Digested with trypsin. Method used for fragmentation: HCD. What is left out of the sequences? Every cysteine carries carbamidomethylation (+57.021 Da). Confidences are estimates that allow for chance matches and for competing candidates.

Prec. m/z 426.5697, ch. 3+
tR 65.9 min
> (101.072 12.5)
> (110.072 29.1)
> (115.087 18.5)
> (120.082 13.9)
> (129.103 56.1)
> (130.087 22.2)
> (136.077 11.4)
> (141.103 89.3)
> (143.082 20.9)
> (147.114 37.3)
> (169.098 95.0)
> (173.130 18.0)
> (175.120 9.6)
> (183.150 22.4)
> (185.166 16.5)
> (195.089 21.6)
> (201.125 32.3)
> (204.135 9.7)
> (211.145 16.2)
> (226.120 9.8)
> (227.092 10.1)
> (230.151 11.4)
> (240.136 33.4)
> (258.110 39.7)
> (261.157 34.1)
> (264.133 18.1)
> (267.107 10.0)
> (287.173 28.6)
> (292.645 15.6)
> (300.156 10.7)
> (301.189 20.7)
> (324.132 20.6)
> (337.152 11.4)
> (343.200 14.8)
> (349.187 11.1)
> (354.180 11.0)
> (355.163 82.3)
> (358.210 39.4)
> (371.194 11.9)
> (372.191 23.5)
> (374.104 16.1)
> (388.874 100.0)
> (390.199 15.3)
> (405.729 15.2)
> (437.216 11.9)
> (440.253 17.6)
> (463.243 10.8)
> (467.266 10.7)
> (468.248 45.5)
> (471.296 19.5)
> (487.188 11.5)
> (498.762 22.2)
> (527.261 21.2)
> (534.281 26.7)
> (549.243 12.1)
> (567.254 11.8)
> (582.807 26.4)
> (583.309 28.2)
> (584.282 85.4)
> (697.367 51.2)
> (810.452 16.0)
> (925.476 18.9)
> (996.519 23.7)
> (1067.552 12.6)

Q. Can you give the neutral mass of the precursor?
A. The value is 1276.687 Da, the product of (m/z − 1.00728) and 3.

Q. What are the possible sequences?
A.
1) IPAAN[+0.9840]ILGHENK (prob. 99%)

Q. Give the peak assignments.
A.
| m/z | ion |
|---|---|
| 110.072 | imm H |
| 129.103 | y_1-H2O |
| 130.087 | y_1-NH3 |
| 147.114 | y_1 |
| 183.150 | a_2 |
| 211.145 | b_2 |
| 240.136 | PAA internal |
| 258.110 | AAN[+0.9840] internal |
| 261.157 | y_2 |
| 264.133 | y_4++ |
| 292.645 | y_5++ |
| 300.156 | AN[+0.9840]I internal |
| 324.132 | GHE internal |
| 349.187 | y_6++ |
| 355.163 | PAAN[+0.9840] internal |
| 371.194 | AAN[+0.9840]I internal |
| 372.191 | y_3-H2O |
| 388.874 | y_11+++ |
| 390.199 | y_3 |
| 405.729 | y_7++ |
| 437.216 | LGHE internal |
| 440.253 | a_5 |
| 463.243 | y_8++ |
| 468.248 | b_5 |
| 498.762 | y_9++ |
| 527.261 | y_4 |
| 534.281 | y_10++ |
| 567.254 | y_5-NH3 |
| 582.807 | y_11++ |
| 583.309 | y_11++ iso1 |
| 584.282 | y_5 |
| 697.367 | y_6 |
| 810.452 | y_7 |
| 925.476 | y_8 |
| 996.519 | y_9 |
| 1067.552 | y_10 |